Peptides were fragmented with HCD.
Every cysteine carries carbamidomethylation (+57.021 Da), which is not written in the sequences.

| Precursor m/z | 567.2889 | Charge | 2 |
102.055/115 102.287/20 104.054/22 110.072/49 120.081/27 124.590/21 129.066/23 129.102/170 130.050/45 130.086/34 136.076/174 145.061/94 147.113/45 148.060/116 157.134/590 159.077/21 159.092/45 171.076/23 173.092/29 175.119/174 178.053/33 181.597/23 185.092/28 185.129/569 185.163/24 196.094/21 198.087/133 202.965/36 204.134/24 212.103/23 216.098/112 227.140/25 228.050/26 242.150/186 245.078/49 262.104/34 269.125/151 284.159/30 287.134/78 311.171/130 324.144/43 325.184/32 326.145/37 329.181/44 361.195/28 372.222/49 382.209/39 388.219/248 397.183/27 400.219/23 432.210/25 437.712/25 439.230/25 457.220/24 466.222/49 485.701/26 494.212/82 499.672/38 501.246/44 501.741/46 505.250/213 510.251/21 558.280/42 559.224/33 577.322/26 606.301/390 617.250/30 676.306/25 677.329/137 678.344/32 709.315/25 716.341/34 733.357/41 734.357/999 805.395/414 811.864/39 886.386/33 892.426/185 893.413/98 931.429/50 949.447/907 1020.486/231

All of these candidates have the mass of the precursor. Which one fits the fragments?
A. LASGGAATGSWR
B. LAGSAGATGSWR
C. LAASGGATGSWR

Answer: B
Count of matched b and y ions: 10 for A, 14 for B and 10 for C.

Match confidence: 0.99
Annotation:
129.066 internal AG
145.061 internal GS
157.134 a2
159.077 internal SA
159.092 imm(W)
173.092 internal AT
175.119 y1
185.129 b2
198.087 internal AGS-H2O
216.098 internal AGS
242.150 b3
287.134 internal AGSA
311.171 b4-H2O
329.181 b4
361.195 y2
372.222 a5
382.209 b5-H2O
400.219 b5
437.712 y9-H2O++
439.230 b6-H2O
466.222 y10-H2O++
501.741 y11-H2O++
505.250 y4
558.280 precursor-H2O++
606.301 y5
677.329 y6
716.341 y7-H2O
734.357 y7
805.395 y8
892.426 y9
931.429 y10-H2O
949.447 y10
1020.486 y11